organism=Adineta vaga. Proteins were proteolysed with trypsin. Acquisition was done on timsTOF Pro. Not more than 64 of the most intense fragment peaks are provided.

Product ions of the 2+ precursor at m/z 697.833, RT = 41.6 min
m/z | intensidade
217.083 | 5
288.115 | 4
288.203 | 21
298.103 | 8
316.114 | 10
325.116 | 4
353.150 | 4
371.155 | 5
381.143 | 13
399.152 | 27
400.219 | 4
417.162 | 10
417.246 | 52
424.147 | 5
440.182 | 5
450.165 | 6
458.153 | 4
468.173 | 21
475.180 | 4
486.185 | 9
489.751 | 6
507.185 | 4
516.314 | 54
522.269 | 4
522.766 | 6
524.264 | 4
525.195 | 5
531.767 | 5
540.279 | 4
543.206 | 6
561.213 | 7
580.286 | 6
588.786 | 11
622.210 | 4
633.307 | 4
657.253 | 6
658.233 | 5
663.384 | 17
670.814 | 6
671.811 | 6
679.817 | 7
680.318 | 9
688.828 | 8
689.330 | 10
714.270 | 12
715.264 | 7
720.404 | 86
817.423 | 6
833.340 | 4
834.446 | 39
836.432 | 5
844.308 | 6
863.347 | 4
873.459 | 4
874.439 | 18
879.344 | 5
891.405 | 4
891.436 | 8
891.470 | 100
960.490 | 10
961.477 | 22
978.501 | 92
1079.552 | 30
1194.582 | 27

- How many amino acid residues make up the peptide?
  Residue count: 13.

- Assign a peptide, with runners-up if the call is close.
  EADTSGNGFVELR [0.99]

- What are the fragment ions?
  - int(DT), 217.083
- y2, 288.203
- b3-18, 298.103
- b3, 316.114
- b4-18, 399.152
- y3-17, 400.219
- b4, 417.162
- y3, 417.246
- b5-18, 486.185
- y9^2, 489.751
- y4, 516.314
- y10-17^2, 531.767
- y10^2, 540.279
- b6-18, 543.206
- b6, 561.213
- y11-18^2, 588.786
- y12^2, 633.307
- b7-18, 657.253
- b7-17, 658.233
- y5, 663.384
- p-18^2, 688.828
- p-18^2 isotope, 689.330
- b8-18, 714.270
- y6, 720.404
- y7-17, 817.423
- y7, 834.446
- y8-18, 873.459
- y8-17, 874.439
- b9, 879.344
- y8, 891.470
- y9-18, 960.490
- y9-17, 961.477
- y9, 978.501
- y10, 1079.552
- y11, 1194.582

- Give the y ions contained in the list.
  y2, y3, y4, y5, y6, y7, y8, y9, y10, y11 and y12.

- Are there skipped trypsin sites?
  Count: 0.

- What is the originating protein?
  EF-hand domain-containing protein (XAT740_LOCUS24217, A0A814X5Q8, Adineta ricciae), residues 53 to 65; it is shared, with other genes numbering 1.